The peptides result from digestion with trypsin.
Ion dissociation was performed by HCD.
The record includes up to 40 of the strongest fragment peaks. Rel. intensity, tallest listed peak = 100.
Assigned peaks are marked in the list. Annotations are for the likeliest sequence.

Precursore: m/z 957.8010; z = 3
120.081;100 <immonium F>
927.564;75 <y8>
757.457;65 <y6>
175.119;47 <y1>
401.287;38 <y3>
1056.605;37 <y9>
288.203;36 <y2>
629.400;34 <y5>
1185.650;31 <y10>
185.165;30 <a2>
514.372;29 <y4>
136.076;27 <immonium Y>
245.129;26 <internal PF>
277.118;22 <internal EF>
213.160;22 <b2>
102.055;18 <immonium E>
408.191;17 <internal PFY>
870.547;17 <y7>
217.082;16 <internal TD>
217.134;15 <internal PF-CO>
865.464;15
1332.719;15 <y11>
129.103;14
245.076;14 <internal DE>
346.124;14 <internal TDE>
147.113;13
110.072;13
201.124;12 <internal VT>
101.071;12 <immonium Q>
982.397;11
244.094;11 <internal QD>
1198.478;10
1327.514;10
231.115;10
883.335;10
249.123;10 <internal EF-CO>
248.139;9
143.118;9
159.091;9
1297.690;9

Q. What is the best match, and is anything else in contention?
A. IVPFYSGGNC(cam)VTDEFEEGIQDIILR
ID confidence: 0.99